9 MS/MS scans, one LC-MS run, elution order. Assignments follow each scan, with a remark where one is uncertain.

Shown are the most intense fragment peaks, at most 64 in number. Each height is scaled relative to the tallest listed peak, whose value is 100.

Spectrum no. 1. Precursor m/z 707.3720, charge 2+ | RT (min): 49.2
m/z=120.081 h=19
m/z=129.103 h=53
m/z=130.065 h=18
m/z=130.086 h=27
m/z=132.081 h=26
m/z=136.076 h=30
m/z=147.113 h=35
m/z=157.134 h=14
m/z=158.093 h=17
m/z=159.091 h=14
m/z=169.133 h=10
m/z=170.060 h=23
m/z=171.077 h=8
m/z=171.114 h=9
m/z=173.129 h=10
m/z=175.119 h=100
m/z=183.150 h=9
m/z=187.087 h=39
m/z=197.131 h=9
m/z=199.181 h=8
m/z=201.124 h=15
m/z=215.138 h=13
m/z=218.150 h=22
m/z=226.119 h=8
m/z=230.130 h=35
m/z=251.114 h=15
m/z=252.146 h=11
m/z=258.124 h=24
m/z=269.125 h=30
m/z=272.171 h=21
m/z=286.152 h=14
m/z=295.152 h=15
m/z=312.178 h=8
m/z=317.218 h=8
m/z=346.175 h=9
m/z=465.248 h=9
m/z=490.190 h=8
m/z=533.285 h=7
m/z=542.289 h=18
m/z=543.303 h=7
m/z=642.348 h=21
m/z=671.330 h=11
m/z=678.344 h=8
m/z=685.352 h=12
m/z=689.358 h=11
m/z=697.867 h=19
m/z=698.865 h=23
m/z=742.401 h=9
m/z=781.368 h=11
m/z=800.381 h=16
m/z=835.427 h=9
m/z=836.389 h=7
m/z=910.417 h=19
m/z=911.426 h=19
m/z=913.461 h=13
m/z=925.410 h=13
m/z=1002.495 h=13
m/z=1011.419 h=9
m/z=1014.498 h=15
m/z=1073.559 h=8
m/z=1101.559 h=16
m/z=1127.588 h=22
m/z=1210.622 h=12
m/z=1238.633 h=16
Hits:
#1 ERLTIEEMVHR as its M+1 isotope | 99%
Intensity explained: 35%
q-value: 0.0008
Fragment matches: 158.093 = y1-NH3 | 175.119 = y1 | 269.125 = b2-NH3 | 286.152 = b2 | 295.152 = y2-NH3 | 312.178 = y2 | 542.289 = y4 | 642.348 = y10^2 | 671.330 = y5 | 697.867 = precursor-H2O^2 | 742.401 = b6 | 800.381 = y6 | 913.461 = y7 | 1002.495 = b8 | 1014.498 = y8 | 1101.559 = b9 | 1127.588 = y9 | 1210.622 = a10 | 1238.633 = b10

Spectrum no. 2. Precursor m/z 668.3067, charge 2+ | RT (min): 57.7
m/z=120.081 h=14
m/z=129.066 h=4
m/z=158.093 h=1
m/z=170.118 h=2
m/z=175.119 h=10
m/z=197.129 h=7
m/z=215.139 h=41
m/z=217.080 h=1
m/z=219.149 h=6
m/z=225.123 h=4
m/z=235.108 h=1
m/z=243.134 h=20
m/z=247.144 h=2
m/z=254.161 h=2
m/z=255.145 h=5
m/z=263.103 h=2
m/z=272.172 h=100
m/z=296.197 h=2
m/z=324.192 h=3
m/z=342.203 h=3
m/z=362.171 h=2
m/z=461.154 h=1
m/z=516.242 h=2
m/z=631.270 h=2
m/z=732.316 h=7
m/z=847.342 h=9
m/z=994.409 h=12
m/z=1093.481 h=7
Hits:
#1 E[Methyl]VVFDTDEDPR | 90%
Mass error: -0.1 ppm
Intensity explained: 95%
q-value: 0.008
Fragment matches: 120.081 = immonium F | 158.093 = y1-NH3 | 175.119 = y1 | 215.139 = a2 | 217.080 = internal-DT | 219.149 = internal-VF-CO | 225.123 = b2-H2O | 235.108 = internal-FD-CO | 243.134 = b2 | 247.144 = internal-VF | 254.161 = y2-H2O | 255.145 = y2-NH3 | 263.103 = internal-FD | 272.172 = y2 | 324.192 = b3-H2O | 342.203 = b3 | 362.171 = internal-VFD | 461.154 = internal-DTDE | 516.242 = y4 | 631.270 = y5 | 732.316 = y6 | 847.342 = y7 | 994.409 = y8 | 1093.481 = y9

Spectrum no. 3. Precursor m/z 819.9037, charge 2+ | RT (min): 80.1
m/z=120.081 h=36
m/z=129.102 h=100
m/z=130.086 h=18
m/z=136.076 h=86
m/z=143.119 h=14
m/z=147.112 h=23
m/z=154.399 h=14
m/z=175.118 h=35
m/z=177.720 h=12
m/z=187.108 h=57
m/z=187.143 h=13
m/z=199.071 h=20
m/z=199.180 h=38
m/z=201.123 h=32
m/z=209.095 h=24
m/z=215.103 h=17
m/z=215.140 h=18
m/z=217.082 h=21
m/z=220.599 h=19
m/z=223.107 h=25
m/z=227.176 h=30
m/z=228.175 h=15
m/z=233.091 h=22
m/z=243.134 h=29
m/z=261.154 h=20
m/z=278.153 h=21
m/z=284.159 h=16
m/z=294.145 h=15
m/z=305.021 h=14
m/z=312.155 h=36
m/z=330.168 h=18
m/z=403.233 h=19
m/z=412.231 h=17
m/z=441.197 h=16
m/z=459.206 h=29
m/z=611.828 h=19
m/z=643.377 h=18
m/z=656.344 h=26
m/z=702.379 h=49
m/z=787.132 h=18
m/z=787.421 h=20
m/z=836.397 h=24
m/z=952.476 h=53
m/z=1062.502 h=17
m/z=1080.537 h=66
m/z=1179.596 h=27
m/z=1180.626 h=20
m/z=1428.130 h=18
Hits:
#1 ESIEVQSYGIEVER as its M+1 isotope | 99%
Intensity explained: 38%
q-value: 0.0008
Fragment matches: 136.076 = immonium Y | 175.118 = y1 | 199.071 = b2-H2O | 217.082 = b2 | 312.155 = b3-H2O | 330.168 = b3 | 403.233 = y3 | 441.197 = b4-H2O | 459.206 = b4 | 702.379 = y6 | 952.476 = y8 | 1062.502 = y9-H2O | 1080.537 = y9 | 1179.596 = y10

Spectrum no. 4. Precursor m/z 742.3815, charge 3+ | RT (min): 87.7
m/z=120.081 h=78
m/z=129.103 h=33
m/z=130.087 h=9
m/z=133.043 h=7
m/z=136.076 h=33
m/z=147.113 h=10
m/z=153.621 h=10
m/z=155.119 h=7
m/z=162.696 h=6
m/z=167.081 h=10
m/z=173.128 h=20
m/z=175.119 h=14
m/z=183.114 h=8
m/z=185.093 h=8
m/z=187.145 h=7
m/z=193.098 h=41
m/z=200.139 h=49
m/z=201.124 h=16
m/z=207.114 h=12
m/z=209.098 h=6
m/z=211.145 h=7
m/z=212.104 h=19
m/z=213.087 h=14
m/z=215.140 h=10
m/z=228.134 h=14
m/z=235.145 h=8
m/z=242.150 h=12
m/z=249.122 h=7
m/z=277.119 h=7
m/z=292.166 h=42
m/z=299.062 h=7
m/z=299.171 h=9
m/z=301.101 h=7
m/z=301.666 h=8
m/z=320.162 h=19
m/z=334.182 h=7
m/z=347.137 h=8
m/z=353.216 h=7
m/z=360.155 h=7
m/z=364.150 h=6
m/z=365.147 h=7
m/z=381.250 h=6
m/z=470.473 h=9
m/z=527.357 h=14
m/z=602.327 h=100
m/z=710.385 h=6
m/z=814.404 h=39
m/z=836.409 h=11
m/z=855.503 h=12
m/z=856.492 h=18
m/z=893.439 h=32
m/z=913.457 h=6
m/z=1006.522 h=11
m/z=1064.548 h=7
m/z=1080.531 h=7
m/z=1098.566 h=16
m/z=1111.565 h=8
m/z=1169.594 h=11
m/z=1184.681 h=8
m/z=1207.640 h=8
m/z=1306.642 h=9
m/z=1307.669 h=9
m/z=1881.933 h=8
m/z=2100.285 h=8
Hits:
#1 LSFETLQVHAGQVPDPTTGAR as its M+1 isotope | 85%
Intensity explained: 34%
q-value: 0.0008
Fragment matches: 120.081 = immonium F | 173.128 = a2 | 175.119 = y1 | 183.114 = b2-H2O | 201.124 = b2 | 301.666 = y6^2 | 364.150 = internal-SFE | 602.327 = y6 | 814.404 = y8 | 1080.531 = y11-H2O | 1098.566 = y11 | 1169.594 = y12 | 1306.642 = y13

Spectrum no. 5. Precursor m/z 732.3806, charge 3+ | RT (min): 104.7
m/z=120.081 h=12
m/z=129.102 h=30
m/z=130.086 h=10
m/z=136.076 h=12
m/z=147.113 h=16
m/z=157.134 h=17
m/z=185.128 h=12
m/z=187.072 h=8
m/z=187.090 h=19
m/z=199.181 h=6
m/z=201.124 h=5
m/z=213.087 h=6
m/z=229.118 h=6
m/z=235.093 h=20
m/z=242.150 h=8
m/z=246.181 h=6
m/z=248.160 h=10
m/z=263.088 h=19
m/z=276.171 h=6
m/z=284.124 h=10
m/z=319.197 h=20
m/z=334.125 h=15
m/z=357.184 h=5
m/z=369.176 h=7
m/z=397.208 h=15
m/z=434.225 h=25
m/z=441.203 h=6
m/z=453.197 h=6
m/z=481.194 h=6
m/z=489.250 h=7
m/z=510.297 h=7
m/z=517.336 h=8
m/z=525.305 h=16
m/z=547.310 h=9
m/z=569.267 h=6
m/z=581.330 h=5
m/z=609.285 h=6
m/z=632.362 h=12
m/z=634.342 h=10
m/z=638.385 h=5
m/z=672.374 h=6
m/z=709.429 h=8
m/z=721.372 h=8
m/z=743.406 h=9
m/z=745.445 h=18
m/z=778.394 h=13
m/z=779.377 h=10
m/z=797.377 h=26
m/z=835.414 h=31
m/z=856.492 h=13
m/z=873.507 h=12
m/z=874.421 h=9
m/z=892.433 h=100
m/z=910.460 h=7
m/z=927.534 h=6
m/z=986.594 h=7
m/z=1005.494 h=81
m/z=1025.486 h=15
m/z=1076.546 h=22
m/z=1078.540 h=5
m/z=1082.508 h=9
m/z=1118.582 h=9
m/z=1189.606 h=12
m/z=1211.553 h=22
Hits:
#1 MMAFKPDALIALGGGSSIDATK as its M+1 isotope | 99%
Intensity explained: 67%
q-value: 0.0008
Fragment matches: 120.081 = immonium F | 129.102 = y1-H2O | 130.086 = y1-NH3 | 147.113 = y1 | 157.134 = internal-AL-CO | 185.128 = internal-AL | 187.072 = internal-DA | 201.124 = internal-SI | 213.087 = internal-PD | 229.118 = internal-ID | 235.093 = a2 | 242.150 = internal-ALG | 248.160 = y2 | 263.088 = b2 | 276.171 = internal-FK | 284.124 = internal-PDA | 319.197 = y3 | 334.125 = b3 | 397.208 = internal-PDAL | 434.225 = y4 | 453.197 = a4 | 481.194 = b4 | 547.310 = y5 | 581.330 = internal-PDALIA | 609.285 = b5 | 634.342 = y6 | 721.372 = y7 | 778.394 = y8 | 835.414 = y9 | 874.421 = y10-H2O | 892.433 = y10 | 1005.494 = b9 | 1076.546 = y12 | 1118.582 = b10 | 1189.606 = b11

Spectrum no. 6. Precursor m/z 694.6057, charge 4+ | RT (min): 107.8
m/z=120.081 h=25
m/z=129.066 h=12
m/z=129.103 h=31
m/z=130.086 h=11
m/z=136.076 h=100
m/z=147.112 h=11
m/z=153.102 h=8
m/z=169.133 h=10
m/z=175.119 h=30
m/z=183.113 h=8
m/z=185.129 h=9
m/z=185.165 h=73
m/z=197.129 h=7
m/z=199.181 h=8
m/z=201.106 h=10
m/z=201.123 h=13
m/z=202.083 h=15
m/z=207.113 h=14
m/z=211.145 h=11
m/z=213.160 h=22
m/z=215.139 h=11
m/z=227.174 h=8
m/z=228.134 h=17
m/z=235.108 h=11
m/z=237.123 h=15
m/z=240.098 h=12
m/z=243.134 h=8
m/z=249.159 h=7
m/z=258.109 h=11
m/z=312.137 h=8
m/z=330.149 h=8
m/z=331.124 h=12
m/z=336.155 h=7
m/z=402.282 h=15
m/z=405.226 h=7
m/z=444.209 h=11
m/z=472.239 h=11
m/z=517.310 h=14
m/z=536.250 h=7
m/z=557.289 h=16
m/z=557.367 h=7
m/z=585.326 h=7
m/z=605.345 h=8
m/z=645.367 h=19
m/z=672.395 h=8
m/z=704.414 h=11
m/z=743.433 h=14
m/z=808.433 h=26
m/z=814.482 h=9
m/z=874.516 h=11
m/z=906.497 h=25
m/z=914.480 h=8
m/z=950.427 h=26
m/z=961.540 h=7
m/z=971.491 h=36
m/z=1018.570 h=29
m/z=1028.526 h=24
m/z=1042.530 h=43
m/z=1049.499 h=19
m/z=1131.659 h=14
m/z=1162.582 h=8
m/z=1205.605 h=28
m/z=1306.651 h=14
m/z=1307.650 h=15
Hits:
#1 VLNSELIKDIDPMTYAYYQDVKR as its M+1 isotope | 75%
#2 VLN[Deamidated]SELIKDIDPMTYAYYQDVKR | 15%
The extra dalton could be deamidation or an isotope peak.
Fragment matches (best match): 136.076 = immonium Y | 175.119 = y1 | 185.165 = a2 | 213.160 = b2 | 312.137 = internal-PMT-H2O | 330.149 = internal-PMT | 331.124 = internal-NSE | 336.155 = internal-TYA | 402.282 = y3 | 444.209 = internal-LNSE | 472.239 = internal-KDID | 517.310 = y4 | 645.367 = y5 | 808.433 = y6 | 971.491 = y7 | 1042.530 = y8 | 1205.605 = y9 | 1306.651 = y10 | 1307.650 = y10 M+1

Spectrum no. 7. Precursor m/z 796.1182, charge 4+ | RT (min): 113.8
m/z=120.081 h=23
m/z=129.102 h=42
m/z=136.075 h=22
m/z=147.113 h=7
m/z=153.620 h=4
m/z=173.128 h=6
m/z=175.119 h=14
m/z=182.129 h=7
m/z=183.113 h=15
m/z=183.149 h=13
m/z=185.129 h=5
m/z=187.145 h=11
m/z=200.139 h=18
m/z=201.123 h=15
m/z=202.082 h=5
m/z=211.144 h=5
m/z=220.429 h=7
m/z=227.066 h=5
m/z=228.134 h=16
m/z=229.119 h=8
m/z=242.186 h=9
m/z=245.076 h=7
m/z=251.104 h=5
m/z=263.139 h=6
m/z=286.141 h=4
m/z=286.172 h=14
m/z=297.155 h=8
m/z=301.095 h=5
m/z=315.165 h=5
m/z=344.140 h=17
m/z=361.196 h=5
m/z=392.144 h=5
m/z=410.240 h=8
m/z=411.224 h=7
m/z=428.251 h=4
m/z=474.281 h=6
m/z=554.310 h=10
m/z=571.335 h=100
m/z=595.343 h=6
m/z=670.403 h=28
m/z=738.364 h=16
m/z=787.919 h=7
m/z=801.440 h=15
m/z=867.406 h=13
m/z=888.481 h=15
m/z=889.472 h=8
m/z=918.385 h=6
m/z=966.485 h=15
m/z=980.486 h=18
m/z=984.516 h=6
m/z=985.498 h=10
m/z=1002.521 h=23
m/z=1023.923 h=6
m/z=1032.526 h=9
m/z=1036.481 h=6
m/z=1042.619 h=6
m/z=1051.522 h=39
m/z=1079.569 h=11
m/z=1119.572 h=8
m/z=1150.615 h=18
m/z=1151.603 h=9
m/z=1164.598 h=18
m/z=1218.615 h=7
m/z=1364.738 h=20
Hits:
#1 LKEGSDKDYEDYFEDETLNSMVPIWR as its M+2 isotope | 90%
Intensity explained: 51%
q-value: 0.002
Fragment matches: 120.081 = immonium F | 136.075 = immonium Y | 175.119 = y1 | 183.149 = internal-PI-CO | 200.139 = internal-LN-CO | 202.082 = internal-NS | 211.144 = internal-PI | 227.066 = internal-ED-H2O | 228.134 = internal-LN | 242.186 = b2 | 245.076 = internal-ED | 286.172 = y4^2 | 297.155 = internal-KEG-H2O | 315.165 = internal-KEG | 361.196 = y2 | 392.144 = internal-FED | 410.240 = b4-H2O | 411.224 = b4-NH3 | 428.251 = b4 | 474.281 = y3 | 554.310 = y4-NH3 | 571.335 = y4 | 670.403 = y5 | 801.440 = y6 | 888.481 = y7 | 984.516 = y8-H2O | 985.498 = y8-NH3 | 1002.521 = y8 | 1023.923 = b17-H2O^2 | 1036.481 = b9

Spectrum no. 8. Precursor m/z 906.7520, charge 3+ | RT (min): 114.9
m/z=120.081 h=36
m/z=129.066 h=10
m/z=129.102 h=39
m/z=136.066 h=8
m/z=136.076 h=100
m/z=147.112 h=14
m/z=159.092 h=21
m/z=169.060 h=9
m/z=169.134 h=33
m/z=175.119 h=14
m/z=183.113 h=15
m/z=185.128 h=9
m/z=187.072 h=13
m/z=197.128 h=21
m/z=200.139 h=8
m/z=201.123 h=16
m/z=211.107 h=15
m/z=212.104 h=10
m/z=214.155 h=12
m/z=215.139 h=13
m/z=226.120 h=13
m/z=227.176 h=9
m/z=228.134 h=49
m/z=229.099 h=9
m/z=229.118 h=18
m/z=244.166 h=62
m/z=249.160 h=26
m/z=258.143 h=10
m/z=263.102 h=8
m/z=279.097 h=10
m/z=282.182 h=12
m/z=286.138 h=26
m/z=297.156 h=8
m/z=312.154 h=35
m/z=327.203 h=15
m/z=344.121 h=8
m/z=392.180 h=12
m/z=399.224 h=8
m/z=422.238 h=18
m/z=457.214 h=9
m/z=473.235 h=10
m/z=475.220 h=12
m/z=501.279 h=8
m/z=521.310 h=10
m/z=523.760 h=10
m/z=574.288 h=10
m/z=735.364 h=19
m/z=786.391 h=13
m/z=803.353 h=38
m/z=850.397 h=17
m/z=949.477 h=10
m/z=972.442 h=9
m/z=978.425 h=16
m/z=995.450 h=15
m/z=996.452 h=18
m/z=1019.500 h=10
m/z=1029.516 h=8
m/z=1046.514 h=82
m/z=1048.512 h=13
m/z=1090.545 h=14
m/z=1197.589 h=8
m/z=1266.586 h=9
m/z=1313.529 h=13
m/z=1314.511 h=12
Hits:
#1 LYDFINDNPMVEGYPVDYVNDPK as its M+1 isotope | 90%
Intensity explained: 51%
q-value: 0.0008
Fragment matches: 120.081 = immonium F | 129.102 = y1-H2O | 136.076 = immonium Y | 147.112 = y1 | 244.166 = y2 | 249.160 = a2 | 286.138 = internal-VEG | 312.154 = internal-PVD | 344.121 = internal-NDN | 392.180 = b3 | 457.214 = internal-PMVE | 473.235 = y4 | 475.220 = internal-YPVD | 523.760 = y9^2 | 574.288 = internal-PVDYV | 735.364 = y6 | 850.397 = y7 | 949.477 = y8 | 978.425 = b8-NH3 | 995.450 = b8 | 996.452 = b8 M+1 | 1046.514 = y9 | 1266.586 = y11

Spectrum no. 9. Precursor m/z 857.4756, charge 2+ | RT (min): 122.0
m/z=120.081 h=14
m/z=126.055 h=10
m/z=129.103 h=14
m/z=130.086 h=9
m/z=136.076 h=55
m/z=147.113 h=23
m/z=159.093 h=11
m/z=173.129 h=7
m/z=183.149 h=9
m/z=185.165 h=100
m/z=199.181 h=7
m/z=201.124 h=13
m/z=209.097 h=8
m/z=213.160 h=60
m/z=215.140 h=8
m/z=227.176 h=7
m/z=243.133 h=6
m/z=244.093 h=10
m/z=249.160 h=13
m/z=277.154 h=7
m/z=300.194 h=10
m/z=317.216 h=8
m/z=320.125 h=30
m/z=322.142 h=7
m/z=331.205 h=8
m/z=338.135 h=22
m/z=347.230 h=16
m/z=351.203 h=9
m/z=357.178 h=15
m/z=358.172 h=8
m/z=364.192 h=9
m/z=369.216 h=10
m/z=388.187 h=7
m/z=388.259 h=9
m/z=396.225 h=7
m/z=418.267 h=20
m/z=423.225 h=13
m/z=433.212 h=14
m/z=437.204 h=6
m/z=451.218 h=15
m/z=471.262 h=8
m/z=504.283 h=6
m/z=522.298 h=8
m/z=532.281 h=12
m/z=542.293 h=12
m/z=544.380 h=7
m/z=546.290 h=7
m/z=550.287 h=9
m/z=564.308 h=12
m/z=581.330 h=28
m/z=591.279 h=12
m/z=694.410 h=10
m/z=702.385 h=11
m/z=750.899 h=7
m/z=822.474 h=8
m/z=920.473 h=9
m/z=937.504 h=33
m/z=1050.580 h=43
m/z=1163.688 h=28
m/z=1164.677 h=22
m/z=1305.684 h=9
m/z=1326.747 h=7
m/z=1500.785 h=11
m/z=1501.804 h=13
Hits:
#1 VISSYIIDQIYASLK as its M+1 isotope | 99%
Intensity explained: 71%
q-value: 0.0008
Fragment matches: 129.103 = y1-H2O | 130.086 = y1-NH3 | 136.076 = immonium Y | 147.113 = y1 | 173.129 = internal-IS-CO | 185.165 = a2 | 199.181 = internal-II-CO | 201.124 = internal-IS | 213.160 = b2 | 227.176 = internal-II | 244.093 = internal-DQ | 249.160 = internal-YI-CO | 277.154 = internal-YI | 300.194 = b3 | 320.125 = internal-SSY-H2O | 322.142 = internal-YAS | 338.135 = internal-SSY | 347.230 = y3 | 357.178 = internal-IDQ | 369.216 = b4-H2O | 418.267 = y4 | 451.218 = internal-ISSY | 532.281 = b5-H2O | 550.287 = b5 | 564.308 = y5-NH3 | 581.330 = y5 | 694.410 = y6 | 750.899 = y13^2 | 822.474 = y7 | 920.473 = y8-NH3 | 937.504 = y8 | 1050.580 = y9 | 1163.688 = y10 | 1326.747 = y11 | 1500.785 = y13

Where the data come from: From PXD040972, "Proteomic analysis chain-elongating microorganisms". Experimental condition: organism: Clostridium kluyveri-dominated enrichment culture; material: cell pellet; medium: mineral medium. Proteolytic enzyme: trypsin. Fragmentation was carried out by HCD, with Q Exactive as the instrument.